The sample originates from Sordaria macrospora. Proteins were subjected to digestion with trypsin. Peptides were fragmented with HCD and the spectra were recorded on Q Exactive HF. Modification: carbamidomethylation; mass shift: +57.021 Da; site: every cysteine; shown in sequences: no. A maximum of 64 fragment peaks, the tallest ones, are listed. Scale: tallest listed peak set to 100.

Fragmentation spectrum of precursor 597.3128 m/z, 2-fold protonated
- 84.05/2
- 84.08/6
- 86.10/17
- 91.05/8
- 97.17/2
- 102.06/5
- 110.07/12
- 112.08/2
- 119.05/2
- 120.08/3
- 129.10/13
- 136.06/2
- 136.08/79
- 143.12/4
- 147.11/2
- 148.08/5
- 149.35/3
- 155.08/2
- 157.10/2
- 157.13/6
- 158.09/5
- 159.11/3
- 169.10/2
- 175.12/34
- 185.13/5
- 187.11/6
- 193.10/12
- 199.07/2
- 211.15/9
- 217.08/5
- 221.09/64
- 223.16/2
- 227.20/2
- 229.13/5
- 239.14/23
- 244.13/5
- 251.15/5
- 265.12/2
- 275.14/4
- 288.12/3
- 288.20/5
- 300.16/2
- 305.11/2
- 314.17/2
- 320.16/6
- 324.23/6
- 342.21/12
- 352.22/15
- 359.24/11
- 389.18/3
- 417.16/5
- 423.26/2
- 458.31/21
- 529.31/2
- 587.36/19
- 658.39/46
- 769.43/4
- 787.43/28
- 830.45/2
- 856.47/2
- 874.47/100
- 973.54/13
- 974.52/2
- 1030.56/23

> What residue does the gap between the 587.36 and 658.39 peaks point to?
A difference of 71.03 is observed; it matches alanine (A), residue mass 71.04.

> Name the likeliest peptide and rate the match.
YGVSEAEVALR
Confidence: 0.99

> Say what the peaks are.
{"immonium E-H2O": 84.05, "immonium L/I": 86.10, "immonium E": 102.06, "internal GV-CO": 129.10, "immonium Y": 136.08, "internal GV": 157.10, "internal AL-CO": 157.13, "y1-NH3": 158.09, "internal VS-CO": 159.11, "internal VS-H2O": 169.10, "y1": 175.12, "internal AL": 185.13, "internal VS": 187.11, "a2": 193.10, "internal SE-H2O": 199.07, "internal SE": 217.08, "b2": 221.09, "internal GVS": 244.13, "internal SEA": 288.12, "internal AEV": 300.16, "b3": 320.16, "y3-NH3": 342.21, "y3": 359.24, "b4-H2O": 389.18, "internal SEAE": 417.16, "y4": 458.31, "y5": 587.36, "y6": 658.39, "y7-H2O": 769.43, "y7": 787.43, "y8": 874.47, "y9": 973.54, "y10": 1030.56}

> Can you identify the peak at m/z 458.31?
mz=458.31; ion=y4; description=the last 4 residues (VALR), charge 1+

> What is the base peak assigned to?
Ion y8 is the peak at m/z 874.47: the last 8 residues (SEAEVALR), charge 1+.

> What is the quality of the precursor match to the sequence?
Expected m/z 597.3117; deviation +1.9 ppm.